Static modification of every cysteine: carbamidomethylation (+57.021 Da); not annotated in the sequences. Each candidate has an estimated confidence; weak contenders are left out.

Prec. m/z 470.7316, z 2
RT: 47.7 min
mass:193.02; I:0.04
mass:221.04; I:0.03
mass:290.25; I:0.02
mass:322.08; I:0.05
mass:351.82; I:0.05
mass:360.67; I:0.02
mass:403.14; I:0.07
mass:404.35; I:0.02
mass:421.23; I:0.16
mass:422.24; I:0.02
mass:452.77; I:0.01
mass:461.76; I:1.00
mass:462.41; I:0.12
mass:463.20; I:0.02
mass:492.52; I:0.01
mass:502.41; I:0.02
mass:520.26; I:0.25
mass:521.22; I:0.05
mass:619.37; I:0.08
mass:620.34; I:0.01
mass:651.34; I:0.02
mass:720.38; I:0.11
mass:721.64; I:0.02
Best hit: GYTVVMDR (prob. 99%)
Modified residues: none | Chemical formula: C40H65N11O13S | Organism: Thermaerobacillus caldiproteolyticus | Precursor neutral mass: 939.449 Da | Residues the ladder does not order: G1-Y2, V4-M6, D7-R8
Explained peaks:
mass:193.02; I:0.04; annotation:a2
mass:221.04; I:0.03; annotation:b2
mass:290.25; I:0.02; annotation:y2
mass:322.08; I:0.05; annotation:b3
mass:351.82; I:0.05; annotation:y6-H2O^2
mass:360.67; I:0.02; annotation:?
mass:403.14; I:0.07; annotation:?
mass:404.35; I:0.02; annotation:?
mass:421.23; I:0.16; annotation:y3 or b4
mass:422.24; I:0.02; annotation:?
mass:452.77; I:0.01; annotation:?
mass:461.76; I:1.00; annotation:precursor-H2O^2
mass:462.41; I:0.12; annotation:?
mass:463.20; I:0.02; annotation:?
mass:492.52; I:0.01; annotation:?
mass:502.41; I:0.02; annotation:?
mass:520.26; I:0.25; annotation:y4 or b5
mass:521.22; I:0.05; annotation:?
mass:619.37; I:0.08; annotation:y5
mass:620.34; I:0.01; annotation:y5 isotope
mass:651.34; I:0.02; annotation:b6
mass:720.38; I:0.11; annotation:y6
mass:721.64; I:0.02; annotation:?

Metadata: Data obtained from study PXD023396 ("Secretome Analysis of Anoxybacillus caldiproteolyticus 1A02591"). Species sampled: Thermaerobacillus caldiproteolyticus. The protease used was trypsin. Spectra from LTQ Orbitrap Elite, fragmentation method CID. Expect fragment mass errors of up to 0.5 m/z.